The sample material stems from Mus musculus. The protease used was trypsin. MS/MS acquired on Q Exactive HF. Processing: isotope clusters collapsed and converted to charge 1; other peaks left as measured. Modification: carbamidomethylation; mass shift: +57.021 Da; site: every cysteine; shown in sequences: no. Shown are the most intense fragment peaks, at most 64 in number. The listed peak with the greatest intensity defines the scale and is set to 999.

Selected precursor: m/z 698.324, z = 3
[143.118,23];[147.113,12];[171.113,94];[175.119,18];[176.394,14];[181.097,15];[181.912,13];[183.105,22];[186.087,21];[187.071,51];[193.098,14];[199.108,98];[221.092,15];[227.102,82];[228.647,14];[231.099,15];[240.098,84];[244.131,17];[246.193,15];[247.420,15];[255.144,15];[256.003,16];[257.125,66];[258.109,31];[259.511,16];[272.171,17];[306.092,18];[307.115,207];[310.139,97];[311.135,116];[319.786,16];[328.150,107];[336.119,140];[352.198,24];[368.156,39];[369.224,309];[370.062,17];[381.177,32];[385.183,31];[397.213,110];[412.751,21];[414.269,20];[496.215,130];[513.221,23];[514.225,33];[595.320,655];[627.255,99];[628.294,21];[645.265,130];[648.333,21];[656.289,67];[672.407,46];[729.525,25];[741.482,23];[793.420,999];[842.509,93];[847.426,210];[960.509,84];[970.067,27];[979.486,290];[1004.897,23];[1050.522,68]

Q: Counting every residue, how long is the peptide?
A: 20 residues long.

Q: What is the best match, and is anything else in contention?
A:
- EQAGQMPETAAGEPTPEPPR, 99%

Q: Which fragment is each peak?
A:
  171.113 int. PT-CO
  175.119 y1
  181.097 int. PT-H2O
  186.087 int. GQ
  187.071 int. GE
  199.108 int. PT
  227.102 int. PE
  231.099 int. ET
  240.098 b2-H2O
  244.131 int. TAA
  255.144 y2-NH3
  257.125 int. QAG
  258.109 b2
  272.171 y2
  310.139 int. PET-H2O
  311.135 b3-H2O
  328.150 int. PET
  352.198 y3-NH3
  368.156 b4-H2O
  369.224 y3
  385.183 int. QAGQ
  397.213 y7++
  496.215 b5-H2O
  514.225 b5
  595.320 y5
  627.255 b6-H2O
  645.265 b6
  793.420 y7
  979.486 y9
  1050.522 y10

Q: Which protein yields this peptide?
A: Eukaryotic translation initiation factor 4 gamma 3 (Eif4g3, Q80XI3), residues 245 to 264.

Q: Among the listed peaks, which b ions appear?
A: b2, b5 and b6.

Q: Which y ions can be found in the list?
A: y1, y2, y3, y5, y7, y9 and y10.

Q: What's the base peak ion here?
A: The identity of the m/z 793.420 peak is y7: the last 7 residues (PTPEPPR), charge 1+.